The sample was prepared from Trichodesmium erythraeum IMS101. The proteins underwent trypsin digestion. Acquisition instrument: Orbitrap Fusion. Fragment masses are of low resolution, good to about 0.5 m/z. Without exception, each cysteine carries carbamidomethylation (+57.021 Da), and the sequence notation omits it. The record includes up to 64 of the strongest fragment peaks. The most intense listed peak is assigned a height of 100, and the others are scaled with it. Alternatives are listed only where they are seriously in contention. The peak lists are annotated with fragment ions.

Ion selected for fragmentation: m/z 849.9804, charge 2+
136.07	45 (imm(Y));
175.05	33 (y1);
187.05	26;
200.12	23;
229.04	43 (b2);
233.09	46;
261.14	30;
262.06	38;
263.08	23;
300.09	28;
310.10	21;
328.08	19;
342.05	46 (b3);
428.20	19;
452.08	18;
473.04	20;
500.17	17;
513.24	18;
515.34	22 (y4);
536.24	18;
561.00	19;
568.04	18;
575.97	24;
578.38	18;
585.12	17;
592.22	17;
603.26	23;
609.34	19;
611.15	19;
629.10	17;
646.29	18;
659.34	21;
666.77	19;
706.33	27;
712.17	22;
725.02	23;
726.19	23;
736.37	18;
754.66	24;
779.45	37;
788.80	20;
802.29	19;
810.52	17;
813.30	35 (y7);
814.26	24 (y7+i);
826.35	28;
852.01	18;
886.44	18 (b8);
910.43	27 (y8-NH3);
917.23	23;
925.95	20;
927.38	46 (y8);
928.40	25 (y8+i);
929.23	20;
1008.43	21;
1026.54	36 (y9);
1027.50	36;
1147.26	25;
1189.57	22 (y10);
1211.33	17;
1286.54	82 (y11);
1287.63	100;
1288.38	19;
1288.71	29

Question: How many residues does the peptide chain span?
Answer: Length: 15 residues.

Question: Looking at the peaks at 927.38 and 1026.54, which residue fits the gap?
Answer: gap=99.16; residue=valine (V); residue mass=99.07

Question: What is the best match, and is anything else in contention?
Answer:
#1 IDLAPYVNANLNLIR 0.99

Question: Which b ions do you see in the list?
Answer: b2, b3 and b8.

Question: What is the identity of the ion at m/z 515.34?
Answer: m/z 515.34 represents y4, namely the last 4 residues (NLIR), charge 1+.